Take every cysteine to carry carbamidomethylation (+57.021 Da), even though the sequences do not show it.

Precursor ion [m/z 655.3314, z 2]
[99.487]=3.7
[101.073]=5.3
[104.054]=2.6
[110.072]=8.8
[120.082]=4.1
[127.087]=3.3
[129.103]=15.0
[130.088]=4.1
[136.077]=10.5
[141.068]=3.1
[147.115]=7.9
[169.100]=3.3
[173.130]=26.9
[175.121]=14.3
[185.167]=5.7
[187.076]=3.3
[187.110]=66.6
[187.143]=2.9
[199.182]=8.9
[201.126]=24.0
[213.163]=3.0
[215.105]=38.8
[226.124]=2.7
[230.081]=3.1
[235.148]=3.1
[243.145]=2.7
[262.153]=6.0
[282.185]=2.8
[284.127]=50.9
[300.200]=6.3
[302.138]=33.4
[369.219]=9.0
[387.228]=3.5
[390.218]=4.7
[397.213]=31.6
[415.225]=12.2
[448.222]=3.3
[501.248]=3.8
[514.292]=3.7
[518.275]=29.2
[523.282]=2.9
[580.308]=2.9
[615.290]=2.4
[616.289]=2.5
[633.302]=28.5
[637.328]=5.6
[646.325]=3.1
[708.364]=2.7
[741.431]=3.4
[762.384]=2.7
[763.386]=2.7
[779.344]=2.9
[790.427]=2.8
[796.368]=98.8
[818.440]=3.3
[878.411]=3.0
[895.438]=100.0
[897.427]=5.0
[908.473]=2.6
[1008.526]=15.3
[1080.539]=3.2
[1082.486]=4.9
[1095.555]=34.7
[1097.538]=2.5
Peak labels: imm Q = 101.073, imm Y = 136.077, int. SI-CO = 173.130, y1+ = 175.121, int. IV-CO = 185.167, a2+ = 187.110, int. SI = 201.126, int. IV = 213.163, b2+ = 215.105, y2+ = 262.153, b3-H2O+ = 284.127, b3+ = 302.138, a4+ = 387.228, y3+ = 390.218, b4-H2O+ = 397.213, b4+ = 415.225, y7++ = 448.222, y4-NH3+ = 501.248, b5+ = 514.292, y4+ = 518.275, y5-H2O+ = 615.290, y5+ = 633.302, precursor-H2O++ = 646.325, y6-NH3+ = 779.344, y6+ = 796.368, y7-NH3+ = 878.411, y7+ = 895.438, y8+ = 1008.526, y9+ = 1095.555
Leading candidate: DVSIVYDQQSR
Posterior probability: 99%
Monoisotopic mass: 1308.6310 Da
Error: +13.2 ppm
Share of listed intensity explained: 82%
Backbone bonds with an ion: 9 of 10
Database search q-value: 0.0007
Protein: Transformer-2 protein homolog beta (TRA2B, P62995)
Observed mass: 1308.648 Da
Termini: one end was not made by the enzyme
Order not fixed by the main ion series: D1-V2

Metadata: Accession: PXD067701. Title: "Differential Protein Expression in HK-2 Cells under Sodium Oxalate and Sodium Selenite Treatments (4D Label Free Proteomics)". Sampled organism(s): Homo sapiens. Recorded for this sample: strain: HK-2; material: cells. The proteins had been digested by trypsin. MS/MS on Q Exactive, fragmentation by HCD.